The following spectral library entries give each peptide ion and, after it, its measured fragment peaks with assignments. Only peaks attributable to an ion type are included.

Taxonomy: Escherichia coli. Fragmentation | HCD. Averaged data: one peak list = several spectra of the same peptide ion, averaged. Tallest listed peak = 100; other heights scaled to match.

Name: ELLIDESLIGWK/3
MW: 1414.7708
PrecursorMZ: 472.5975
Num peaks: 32
102.055 26 a1
129.102 26 y1-H2O
130.086 22 y1-NH3
143.118 3 int. IG-CO
147.113 47 y1
159.092 40 imm W
171.113 3 int. IG
173.128 16 int. SL-CO
183.113 9 int. SL-H2O
199.071 5 int. ES-H2O
201.123 14 int. SL
215.139 34 a2
217.082 12 int. ES
225.123 10 b2-H2O
229.118 28 int. ID
243.134 33 b2
244.109 16 int. GW
244.134 4 b2 iso1
245.077 15 int. DE
252.152 9 y4^2
316.166 4 y2-NH3
333.192 26 y2
338.208 19 b3-H2O
342.201 17 int. LID
356.218 26 b3
358.160 8 int. IDE
390.214 100 y3
503.298 92 y4
566.320 7 b5-H2O
584.330 7 b5
616.381 20 y5
703.412 20 y6
Chance of being right: 99%

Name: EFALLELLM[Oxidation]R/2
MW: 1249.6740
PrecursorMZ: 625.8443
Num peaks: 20
120.081 38 imm F
175.120 17 y1
185.131 12 int. AL
249.123 71 a2
277.119 49 b2
330.145 35 b3-H2O
348.155 44 b3
435.242 14 y3
443.229 23 b4-H2O
461.244 16 b4
484.322 18 y4-CH4SO
548.323 27 y4
613.366 43 y5-CH4SO
677.362 90 y5
726.443 59 y6-CH4SO
790.447 100 y6
839.543 19 y7-CH4SO
903.535 32 y7
910.575 35 y8-CH4SO
974.571 35 y8
Chance of being right: 99%

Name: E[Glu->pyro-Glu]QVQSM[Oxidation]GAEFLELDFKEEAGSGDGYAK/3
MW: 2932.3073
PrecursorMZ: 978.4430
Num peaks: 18
218.150 41 y2
240.097 100 b2
311.173 32 a3
339.166 49 b3
438.235 35 y4
536.251 32 b5-H2O
754.332 28 y8
825.385 26 y9
988.483 19 y18^2
1083.448 30 y11
1088.528 20 y20^2
1108.534 20 y21-NH3^2
1117.021 55 y21^2
1211.563 20 y12
1358.630 37 y13
1359.611 26 y13 iso1
1473.647 33 y14
1586.753 26 y15
Chance of being right: 99%